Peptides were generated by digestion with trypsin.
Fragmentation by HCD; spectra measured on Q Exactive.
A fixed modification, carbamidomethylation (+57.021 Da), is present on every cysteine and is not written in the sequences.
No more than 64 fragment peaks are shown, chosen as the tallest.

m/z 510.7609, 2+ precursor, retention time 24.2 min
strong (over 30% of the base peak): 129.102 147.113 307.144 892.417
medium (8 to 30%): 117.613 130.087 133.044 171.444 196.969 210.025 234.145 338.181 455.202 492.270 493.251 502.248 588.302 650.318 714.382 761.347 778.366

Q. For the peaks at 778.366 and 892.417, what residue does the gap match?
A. Gap of 114.051 observed, consistent with residue mass 114.043 for asparagine (N).

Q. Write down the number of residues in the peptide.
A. 8 amino acid residues.

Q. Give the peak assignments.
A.
  147.113 y1
  307.144 y2
  650.318 y5
  778.366 y6
  892.417 y7
  714.382 b6
  129.102 y1-H2O
  130.087 y1-NH3
  761.347 y6-NH3
  502.248 precursor-NH3^2+
  133.044 Imm-C(cam)

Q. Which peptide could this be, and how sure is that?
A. KNQTEICK (99%)

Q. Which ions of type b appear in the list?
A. b6.

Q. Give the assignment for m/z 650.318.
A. Assignment for m/z 650.318: y5, i.e. the last 5 residues (TEICK), charge 1+.

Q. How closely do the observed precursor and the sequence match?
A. Referenced to the computed m/z of 510.7608, the error is +0.3 ppm.